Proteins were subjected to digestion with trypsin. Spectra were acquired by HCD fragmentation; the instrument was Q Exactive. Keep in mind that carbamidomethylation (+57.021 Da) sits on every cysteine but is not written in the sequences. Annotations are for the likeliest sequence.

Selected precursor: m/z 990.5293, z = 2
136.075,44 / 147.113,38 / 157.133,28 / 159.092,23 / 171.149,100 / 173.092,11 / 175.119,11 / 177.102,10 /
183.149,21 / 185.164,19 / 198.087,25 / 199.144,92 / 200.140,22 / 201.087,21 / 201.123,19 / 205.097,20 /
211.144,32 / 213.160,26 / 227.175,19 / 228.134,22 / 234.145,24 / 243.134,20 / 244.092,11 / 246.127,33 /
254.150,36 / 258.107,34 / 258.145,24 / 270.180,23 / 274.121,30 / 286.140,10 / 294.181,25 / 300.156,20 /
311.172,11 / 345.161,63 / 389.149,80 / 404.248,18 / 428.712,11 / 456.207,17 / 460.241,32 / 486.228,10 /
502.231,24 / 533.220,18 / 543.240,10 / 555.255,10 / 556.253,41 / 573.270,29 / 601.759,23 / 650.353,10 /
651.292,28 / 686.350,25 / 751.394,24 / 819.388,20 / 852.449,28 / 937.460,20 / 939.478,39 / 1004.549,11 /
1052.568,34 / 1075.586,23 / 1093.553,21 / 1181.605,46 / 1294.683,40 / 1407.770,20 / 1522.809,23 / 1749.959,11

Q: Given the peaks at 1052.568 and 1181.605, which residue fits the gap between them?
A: The spacing of 129.037 matches glutamate (E), whose residue mass is 129.043.

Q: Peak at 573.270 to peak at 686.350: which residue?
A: The peaks are 113.080 apart, matching leucine or isoleucine (L/I) with residue mass 113.084.

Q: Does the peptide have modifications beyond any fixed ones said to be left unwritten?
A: No reportable modification.

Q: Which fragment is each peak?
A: 147.11 is y(1)+; 157.13 is a(2)+; 294.18 is y(2)+; 345.16 is b(3)+; 389.15 is int(CLD); 502.23 is int(LCLD); 555.26 is b(5)-H2O+; 573.27 is b(5)+; 650.35 is y(5)+; 686.35 is b(6)+; 751.39 is y(6)+; 852.45 is y(7)+; 939.48 is y(8)+; 1052.57 is y(9)+; 1181.61 is y(10)+; 1294.68 is y(11)+; 1407.77 is y(12)+; 1522.81 is y(13)+

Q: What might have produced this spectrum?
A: ALCLDLLELSTTNEIFK
How sure: 0.90

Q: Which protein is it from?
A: Utrophin (UTRN, P46939), residues 2875 to 2891.

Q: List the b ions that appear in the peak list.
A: b3, b5 and b6.

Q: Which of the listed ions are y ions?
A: y1, y2, y5, y6, y7, y8, y9, y10, y11, y12 and y13.